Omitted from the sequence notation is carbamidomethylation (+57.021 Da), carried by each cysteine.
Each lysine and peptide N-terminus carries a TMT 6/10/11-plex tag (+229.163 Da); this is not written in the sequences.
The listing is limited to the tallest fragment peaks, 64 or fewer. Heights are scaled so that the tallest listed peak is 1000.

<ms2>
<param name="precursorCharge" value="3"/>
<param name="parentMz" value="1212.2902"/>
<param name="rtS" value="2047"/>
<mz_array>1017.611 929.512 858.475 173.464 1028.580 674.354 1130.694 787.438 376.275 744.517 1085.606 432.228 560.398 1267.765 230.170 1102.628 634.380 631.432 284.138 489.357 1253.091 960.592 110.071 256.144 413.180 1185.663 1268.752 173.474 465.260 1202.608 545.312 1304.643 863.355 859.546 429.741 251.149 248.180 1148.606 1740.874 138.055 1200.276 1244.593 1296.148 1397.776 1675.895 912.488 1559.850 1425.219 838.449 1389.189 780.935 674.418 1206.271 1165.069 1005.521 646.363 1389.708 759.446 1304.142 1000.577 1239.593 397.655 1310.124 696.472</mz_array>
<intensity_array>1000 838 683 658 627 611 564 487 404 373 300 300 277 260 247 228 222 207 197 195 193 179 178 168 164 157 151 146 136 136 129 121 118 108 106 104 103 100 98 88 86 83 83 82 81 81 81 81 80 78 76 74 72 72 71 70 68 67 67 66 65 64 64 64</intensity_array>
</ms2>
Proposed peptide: SDLEIAAVGQPWESTFDYEHLGTDLAALK
Certainty: 99%
PTMs: only the fixed ones
Formula: C159[13C]8H254N36[15N]2O52
Theoretical neutral mass: 3633.8608 Da
Error: -3.3 ppm
Intensity explained: 74%
Organism: Chaetomium thermophilum
Neutral mass: 3633.849 Da
Peak identities:
imm. H	110.07
cleaved tag	230.17
internal HL	251.15
internal PW-CO	256.14
internal PW	284.14
y1	376.28
internal PWE	413.18
b2	432.23
y2	489.36
b3	545.31
y3	560.40
y4	631.43
y10 2+	634.38
a4	646.36
b4	674.35
y5	744.52
a5	759.45
b5	787.44
b6	858.48
y6	859.55
b7	929.51
y7	960.59
y8-NH3	1000.58
y16 2+	1005.52
y8	1017.61
b8	1028.58
b9	1085.61
y9	1130.69
y19-H2O 2+	1202.61
b20 2+	1253.09
y10	1267.77
y21 2+	1304.14
y21 2+ M+1	1304.64
y23 2+	1389.19
y12	1559.85

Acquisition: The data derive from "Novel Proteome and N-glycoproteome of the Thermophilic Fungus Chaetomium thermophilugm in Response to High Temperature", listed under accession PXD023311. The sample originates from Thermochaetoides thermophila. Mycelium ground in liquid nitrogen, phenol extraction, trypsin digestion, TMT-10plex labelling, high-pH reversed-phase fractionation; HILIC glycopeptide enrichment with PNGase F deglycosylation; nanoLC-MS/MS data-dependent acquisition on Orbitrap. Sample details: strain: CGMCC 3.17990; material: mycelium; medium: CCM medium; time: 3 days growth; temperature: 30, 50 and 55 °C mixed in one TMT set; fraction: 17. Proteins were cut into peptides with trypsin. Instrument = Q Exactive Plus; fragmentation = HCD.